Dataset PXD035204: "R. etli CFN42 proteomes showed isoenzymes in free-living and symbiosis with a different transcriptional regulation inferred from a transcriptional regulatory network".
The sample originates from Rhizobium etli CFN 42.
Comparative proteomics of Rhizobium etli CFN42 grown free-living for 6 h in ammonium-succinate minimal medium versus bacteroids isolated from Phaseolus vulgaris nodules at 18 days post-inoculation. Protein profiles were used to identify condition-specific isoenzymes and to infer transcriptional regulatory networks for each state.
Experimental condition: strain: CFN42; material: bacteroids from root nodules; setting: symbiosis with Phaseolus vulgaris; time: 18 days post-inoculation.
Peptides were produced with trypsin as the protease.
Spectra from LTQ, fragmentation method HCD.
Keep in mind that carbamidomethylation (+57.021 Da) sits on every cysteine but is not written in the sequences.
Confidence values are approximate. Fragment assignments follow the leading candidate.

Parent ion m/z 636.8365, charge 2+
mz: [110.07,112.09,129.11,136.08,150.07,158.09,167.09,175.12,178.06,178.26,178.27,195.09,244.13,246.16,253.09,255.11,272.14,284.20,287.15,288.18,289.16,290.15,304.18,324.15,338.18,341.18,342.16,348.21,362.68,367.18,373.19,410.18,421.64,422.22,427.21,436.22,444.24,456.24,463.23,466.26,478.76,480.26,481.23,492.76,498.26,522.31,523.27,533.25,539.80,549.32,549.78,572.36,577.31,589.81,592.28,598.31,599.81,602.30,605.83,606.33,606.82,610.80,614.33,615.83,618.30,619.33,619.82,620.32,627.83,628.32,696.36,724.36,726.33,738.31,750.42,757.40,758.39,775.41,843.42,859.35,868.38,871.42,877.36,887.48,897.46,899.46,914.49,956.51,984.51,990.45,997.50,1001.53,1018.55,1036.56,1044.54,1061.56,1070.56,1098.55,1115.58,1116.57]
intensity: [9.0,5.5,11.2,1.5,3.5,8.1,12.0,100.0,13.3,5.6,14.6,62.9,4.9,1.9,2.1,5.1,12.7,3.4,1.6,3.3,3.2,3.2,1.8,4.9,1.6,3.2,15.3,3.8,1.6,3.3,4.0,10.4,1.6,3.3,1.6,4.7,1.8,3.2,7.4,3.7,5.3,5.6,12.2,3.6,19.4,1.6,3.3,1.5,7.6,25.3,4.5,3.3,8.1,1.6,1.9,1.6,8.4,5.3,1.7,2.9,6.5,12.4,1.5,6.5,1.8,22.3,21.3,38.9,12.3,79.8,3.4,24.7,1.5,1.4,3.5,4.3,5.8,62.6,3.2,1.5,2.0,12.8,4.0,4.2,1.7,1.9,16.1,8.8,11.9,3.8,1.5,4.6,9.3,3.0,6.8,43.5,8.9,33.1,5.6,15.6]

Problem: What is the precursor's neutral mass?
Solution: 1271.658 Da. Working: subtract the proton mass 1.00728 from the m/z, then multiply by 2.

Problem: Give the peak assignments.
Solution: 175.12 (y1 +R); 289.16 (y2 +N); 549.32 (y4 +FL); 775.41 (y6 +PE); 466.26 (y7 2+ +R); 539.80 (y8 2+ +F); 195.09 (b2 +GH); 342.16 (b3 +F); 498.26 (b4 +R); 724.36 (b6 +PE); 362.68 (b6 2+); 871.42 (b7 +F); 436.22 (b7 2+); 984.51 (b8 +L); 492.76 (b8 2+); 1098.55 (b9 +N); 549.78 (b9 2+); 158.09 (y1-NH3); 272.14 (y2-NH3); 757.40 (y6-H2O); 758.39 (y6-NH3); 914.49 (y7-NH3); 1061.56 (y8-NH3); 599.81 (y9-NH3 2+); 324.15 (b3-H2O); 481.23 (b4-NH3); 427.21 (b7-H2O 2+); 167.09 (a2); 696.36 (a6); 843.42 (a7); 956.51 (a8); 1070.56 (a9); 627.83 (precursor-H2O 2+); 628.32 (precursor-NH3 2+); 304.18 (int FR); 110.07 (H immonium); 112.09 (R-NH3 immonium)

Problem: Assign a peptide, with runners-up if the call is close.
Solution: GHFRPEFLNR (confidence 99%)

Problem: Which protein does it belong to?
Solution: Chaperone protein ClpB (clpB, Q2K3T4), residues 748 to 757.

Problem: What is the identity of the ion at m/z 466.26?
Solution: That peak, m/z 466.26, is y7 2+: the last 7 residues (RPEFLNR), charge 2+.

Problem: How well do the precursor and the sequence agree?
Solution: We calculate m/z 636.8334, so the error is +4.8 ppm.

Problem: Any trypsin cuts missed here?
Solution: Zero.